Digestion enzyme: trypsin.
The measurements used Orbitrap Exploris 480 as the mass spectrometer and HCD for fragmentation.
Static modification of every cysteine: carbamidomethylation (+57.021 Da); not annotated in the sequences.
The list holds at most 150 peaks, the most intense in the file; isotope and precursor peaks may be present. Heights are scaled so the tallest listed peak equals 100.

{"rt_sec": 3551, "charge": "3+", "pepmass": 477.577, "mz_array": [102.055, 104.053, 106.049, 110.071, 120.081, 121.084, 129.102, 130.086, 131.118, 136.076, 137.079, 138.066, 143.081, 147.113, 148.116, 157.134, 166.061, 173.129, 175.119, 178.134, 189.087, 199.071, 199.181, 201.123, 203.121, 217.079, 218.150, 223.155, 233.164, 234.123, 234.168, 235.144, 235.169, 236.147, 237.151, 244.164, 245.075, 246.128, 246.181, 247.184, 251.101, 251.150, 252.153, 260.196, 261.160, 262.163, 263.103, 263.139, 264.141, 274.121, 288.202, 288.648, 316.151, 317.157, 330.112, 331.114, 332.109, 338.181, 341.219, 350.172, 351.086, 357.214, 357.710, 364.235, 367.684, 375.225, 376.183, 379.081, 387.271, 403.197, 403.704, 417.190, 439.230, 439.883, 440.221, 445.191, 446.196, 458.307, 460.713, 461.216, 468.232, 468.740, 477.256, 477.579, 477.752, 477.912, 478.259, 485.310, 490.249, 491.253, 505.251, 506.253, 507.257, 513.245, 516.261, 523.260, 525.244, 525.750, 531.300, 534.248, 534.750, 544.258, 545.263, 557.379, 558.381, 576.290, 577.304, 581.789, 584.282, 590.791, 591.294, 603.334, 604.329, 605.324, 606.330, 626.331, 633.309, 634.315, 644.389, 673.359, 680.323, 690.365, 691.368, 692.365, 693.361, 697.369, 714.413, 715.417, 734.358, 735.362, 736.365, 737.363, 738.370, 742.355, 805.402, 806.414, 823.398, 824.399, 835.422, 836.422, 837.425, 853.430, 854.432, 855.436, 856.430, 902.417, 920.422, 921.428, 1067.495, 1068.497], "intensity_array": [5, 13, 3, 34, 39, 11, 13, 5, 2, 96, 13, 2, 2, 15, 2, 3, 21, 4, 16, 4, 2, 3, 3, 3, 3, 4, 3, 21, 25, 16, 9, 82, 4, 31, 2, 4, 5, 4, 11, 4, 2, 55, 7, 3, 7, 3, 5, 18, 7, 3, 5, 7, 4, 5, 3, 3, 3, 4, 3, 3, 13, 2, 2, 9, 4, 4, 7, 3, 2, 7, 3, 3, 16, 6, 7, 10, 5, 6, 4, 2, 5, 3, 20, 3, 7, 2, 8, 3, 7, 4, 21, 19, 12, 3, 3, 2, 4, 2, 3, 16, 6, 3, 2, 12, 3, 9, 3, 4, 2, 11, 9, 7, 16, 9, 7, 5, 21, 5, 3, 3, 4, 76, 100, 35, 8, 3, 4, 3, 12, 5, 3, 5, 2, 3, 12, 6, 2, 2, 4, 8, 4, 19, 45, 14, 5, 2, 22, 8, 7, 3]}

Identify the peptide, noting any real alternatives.
* LHLFDATGHTYR [0.99]

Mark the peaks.
* 110.071 = Imm-H
* 120.081 = Imm-F
* 136.076 = Imm-Y
* 137.079 = Imm-Y isotope
* 175.119 = y1
* 223.155 = a2
* 251.150 = b2
* 252.153 = b2 isotope
* 288.648 = y4^2
* 317.157 = y5^2
* 338.181 = y2
* 364.235 = b3
* 367.684 = y6^2
* 403.197 = y7^2
* 439.230 = y3
* 439.883 = y11^3
* 440.221 = y11^3 isotope
* 460.713 = y8^2
* 461.216 = y8^2 isotope
* 477.579 = precursor^3
* 477.912 = precursor^3 isotope
* 513.245 = internal-HLFD
* 525.244 = y9-H2O^2
* 525.750 = y9-H2O^2 isotope
* 534.248 = y9^2
* 534.750 = y9^2 isotope
* 576.290 = y4
* 581.789 = y10-H2O^2
* 590.791 = y10^2
* 591.294 = y10^2 isotope
* 626.331 = b5
* 633.309 = y5
* 634.315 = y5 isotope
* 697.369 = b6
* 734.358 = y6
* 735.362 = y6 isotope
* 736.365 = y6 2nd isotope
* 805.402 = y7
* 902.417 = y8-H2O
* 920.422 = y8
* 921.428 = y8 isotope
* 1067.495 = y9
* 1068.497 = y9 isotope
Looks chimeric with: VYSLDEVK (2+), giving y1 147.113, y2 246.181, b2 263.139, b3 350.172, y3 375.225, y4 490.249, y5 603.334, y6 690.365, y7 853.430